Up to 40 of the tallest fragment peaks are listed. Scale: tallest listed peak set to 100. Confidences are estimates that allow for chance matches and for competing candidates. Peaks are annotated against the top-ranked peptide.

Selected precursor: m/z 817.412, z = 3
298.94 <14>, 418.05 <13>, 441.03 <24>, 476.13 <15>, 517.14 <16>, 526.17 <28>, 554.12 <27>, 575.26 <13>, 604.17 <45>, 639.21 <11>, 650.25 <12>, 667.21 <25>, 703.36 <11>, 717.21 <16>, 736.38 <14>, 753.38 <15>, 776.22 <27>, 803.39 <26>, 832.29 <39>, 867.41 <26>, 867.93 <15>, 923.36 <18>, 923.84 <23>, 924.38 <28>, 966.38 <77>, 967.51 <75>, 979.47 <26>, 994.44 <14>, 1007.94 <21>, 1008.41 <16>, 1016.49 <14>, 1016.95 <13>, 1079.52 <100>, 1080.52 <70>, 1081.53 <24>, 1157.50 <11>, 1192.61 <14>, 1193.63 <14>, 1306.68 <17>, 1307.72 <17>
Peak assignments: 604.17: y5+, 832.29: y7+, 924.38: b15++, 979.47: y8+, 867.41: b14++, 1007.94: b17-H2O++, 517.14: y4+, 717.21: y6+, 736.38: b12++, 418.05: y3+, 1016.95: b17++
ID: LIHPYLDLDIDYFDLSVENR, probability 90%
Modified residues: none
Chemical formula: C113H168N26O35
Intensity explained: 25%
Backbone bonds with an ion: 6 of 19
Residues the ladder does not order: L1-Y12, E18-R20

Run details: Sample source (organism): Rhizobium cf. leguminosarum. Sample details: material: whole cell lysate; treatment: sulfoquinovose. Enzyme used for proteolysis: trypsin. The fragmentation method was CID, and the measurements were made on LTQ Orbitrap Elite. Low-resolution MS/MS; allow 0.5 m/z on fragment masses.